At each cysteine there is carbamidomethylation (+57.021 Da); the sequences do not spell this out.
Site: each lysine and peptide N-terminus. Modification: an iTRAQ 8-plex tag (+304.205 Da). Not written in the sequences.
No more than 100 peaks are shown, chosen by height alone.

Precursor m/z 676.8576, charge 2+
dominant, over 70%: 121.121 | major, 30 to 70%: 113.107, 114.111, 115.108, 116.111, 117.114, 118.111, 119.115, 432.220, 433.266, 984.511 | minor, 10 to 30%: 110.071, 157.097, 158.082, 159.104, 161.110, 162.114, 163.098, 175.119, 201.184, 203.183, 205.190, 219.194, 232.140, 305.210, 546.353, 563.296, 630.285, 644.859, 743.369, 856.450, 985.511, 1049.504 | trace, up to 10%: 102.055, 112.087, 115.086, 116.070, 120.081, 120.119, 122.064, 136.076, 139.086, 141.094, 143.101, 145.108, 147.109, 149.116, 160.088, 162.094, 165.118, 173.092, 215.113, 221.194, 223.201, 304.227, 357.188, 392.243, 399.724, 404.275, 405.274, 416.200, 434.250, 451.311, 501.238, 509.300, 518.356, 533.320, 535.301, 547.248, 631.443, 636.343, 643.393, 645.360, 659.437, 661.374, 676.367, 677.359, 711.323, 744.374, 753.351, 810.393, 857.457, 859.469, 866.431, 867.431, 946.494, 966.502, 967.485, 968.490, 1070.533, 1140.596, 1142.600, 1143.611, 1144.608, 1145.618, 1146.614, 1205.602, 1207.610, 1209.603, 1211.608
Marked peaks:
mz,ion
175.119,y1
232.140,y2
432.220,y4
547.248,y5
433.266,b1
546.353,b2
659.437,b3
215.113,y2-NH3
630.285,y6-CH4SO
743.369,y7-CH4SO
856.450,y8-CH4SO
518.356,a2
631.443,a3
644.859,precursor-CH4SO^2+
102.055,imm. E
112.087,imm. R-NH3
305.210,intact tag
113.107,tag reporter
114.111,tag reporter
115.108,tag reporter
116.111,tag reporter
117.114,tag reporter
118.111,tag reporter
119.115,tag reporter
120.119,tag reporter
121.121,tag reporter
645.360,precursor-CH4SO^2+ 13C
744.374,y7-CH4SO 13C
857.457,y8-CH4SO 13C
Candidates:
- QIIM(ox)DAEGR 99%
Molecular formula: C49[13C]7H97N16[15N]O19S | Theoretical neutral mass: 1351.7073 Da | Precursor error: -4.9 ppm | Explained intensity: 59% | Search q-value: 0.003 | Taxon: Phaeodactylum tricornutum | Measured neutral mass: 1351.701 Da

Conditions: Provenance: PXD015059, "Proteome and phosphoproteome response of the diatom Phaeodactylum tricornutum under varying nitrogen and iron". The sample was obtained from Phaeodactylum tricornutum. The sample: material: cells. The sample was digested using trypsin. MS instrument: LTQ Orbitrap Velos.